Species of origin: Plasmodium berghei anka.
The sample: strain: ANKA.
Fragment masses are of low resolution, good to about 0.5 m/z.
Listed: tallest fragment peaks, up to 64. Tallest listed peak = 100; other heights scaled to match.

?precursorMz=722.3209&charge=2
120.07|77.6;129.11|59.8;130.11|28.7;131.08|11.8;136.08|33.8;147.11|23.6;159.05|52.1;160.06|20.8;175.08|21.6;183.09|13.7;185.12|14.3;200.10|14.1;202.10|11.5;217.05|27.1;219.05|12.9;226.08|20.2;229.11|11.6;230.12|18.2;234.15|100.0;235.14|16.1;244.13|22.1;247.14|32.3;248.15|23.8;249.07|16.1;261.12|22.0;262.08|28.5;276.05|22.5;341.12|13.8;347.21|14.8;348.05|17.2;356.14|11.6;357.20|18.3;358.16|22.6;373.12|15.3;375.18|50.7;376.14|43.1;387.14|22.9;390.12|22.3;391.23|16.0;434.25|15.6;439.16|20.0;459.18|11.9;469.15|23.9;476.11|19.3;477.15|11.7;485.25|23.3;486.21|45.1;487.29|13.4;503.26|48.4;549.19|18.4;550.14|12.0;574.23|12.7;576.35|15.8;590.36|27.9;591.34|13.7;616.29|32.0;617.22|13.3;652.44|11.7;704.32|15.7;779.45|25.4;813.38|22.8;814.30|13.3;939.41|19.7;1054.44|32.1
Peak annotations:
147.11: y(1)
261.12: y(2)
375.18: y(3)
503.26: y(4)
616.29: y(5)
779.45: y(6)
939.41: y(7)
1054.44: y(8)
262.08: b(2)
390.12: b(3)
129.11: y(1)-H2O
357.20: y(3)-H2O
358.16: y(3)-NH3
485.25: y(4)-H2O
486.21: y(4)-NH3
373.12: b(3)-NH3
234.15: a(2)
244.13: b(2)-H2O or y(2)-NH3
120.07: imm. F
136.08: imm. Y
487.29: y(4)-NH3 isotope
617.22: y(5) isotope
Possible sequences:
  NFQDC[Carbamidomethyl]YIQNNK - 99%
Modified residues: carbamidomethylation on C5; Monoisotopic mass: 1442.6249 Da; Mass error: +1.7 ppm; Explained intensity: 49%; Cleavages seen: 9 of 10; Observed mass: 1442.627 Da